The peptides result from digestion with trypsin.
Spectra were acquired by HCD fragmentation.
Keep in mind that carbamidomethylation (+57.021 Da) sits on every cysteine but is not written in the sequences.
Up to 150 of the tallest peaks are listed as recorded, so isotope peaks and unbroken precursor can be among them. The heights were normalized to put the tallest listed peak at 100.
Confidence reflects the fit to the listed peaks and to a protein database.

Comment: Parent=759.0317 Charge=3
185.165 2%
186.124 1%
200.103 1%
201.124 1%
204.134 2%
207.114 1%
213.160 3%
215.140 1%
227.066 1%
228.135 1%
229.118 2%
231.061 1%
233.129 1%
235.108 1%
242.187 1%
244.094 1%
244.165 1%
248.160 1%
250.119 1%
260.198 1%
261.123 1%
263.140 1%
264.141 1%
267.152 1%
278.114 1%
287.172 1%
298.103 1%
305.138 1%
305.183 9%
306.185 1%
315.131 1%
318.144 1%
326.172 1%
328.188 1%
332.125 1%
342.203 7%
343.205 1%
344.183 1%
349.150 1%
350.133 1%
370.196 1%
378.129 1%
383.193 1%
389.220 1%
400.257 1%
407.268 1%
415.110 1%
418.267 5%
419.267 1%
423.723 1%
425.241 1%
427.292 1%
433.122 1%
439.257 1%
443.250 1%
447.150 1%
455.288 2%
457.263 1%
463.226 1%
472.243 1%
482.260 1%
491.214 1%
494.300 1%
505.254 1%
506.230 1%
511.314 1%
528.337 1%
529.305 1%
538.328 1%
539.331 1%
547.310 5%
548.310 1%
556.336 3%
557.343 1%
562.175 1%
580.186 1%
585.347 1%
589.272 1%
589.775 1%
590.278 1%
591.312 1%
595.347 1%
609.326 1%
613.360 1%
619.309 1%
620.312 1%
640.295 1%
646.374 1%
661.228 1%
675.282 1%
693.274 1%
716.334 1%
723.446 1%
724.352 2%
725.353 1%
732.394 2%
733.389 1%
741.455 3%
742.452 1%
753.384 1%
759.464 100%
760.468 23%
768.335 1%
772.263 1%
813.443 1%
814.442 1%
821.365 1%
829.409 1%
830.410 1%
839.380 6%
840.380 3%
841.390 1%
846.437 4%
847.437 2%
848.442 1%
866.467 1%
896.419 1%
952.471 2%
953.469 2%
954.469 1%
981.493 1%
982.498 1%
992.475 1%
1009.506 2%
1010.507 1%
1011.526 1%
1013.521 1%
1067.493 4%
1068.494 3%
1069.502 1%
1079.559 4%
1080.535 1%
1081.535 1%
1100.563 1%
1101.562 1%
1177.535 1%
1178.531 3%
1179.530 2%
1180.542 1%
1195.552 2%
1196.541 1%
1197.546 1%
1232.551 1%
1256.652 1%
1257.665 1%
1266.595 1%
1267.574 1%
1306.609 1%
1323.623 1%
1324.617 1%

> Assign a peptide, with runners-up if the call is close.
LKDDFLNYAQDIDDDSFIK
Assignment confidence: 99%

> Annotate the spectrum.
204.134 [y3++] | 242.187 [b2] | 260.198 [y2] | 315.131 [int. AQD] | 349.150 [int. NYA] | 378.129 [int. DDF] | 407.268 [y3] | 423.723 [b7++] | 433.122 [int. DDDS] | 472.243 [b4] | 491.214 [int. DDFL] | 494.300 [y4] | 505.254 [b8++] | 506.230 [int. KDDF] | 589.272 [y10-H2O++] | 589.775 [y10-H2O++ iso1] | 590.278 [y10-H2O++ iso2] | 591.312 [y5-H2O] | 609.326 [y5] | 619.309 [b5] | 620.312 [b5 iso1] | 640.295 [y16+++] | 724.352 [y6] | 725.353 [y6 iso1] | 732.394 [b6] | 821.365 [y7-H2O] | 829.409 [b7-NH3] | 830.410 [b7-NH3 iso1] | 839.380 [y7] | 840.380 [y7 iso1] | 841.390 [y7 iso2] | 846.437 [b7] | 847.437 [b7 iso1] | 848.442 [b7 iso2] | 952.471 [y8] | 953.469 [y8 iso1] | 954.469 [y8 iso2] | 992.475 [b8-NH3] | 1009.506 [b8] | 1010.507 [b8 iso1] | 1067.493 [y9] | 1068.494 [y9 iso1] | 1069.502 [y9 iso2] | 1080.535 [b9] | 1081.535 [b9 iso1] | 1177.535 [y10-H2O] | 1178.531 [y10-NH3] | 1179.530 [y10-NH3 iso1] | 1180.542 [y10-NH3 iso2] | 1195.552 [y10] | 1266.595 [y11] | 1306.609 [b11-NH3] | 1323.623 [b11] | 1324.617 [b11 iso1]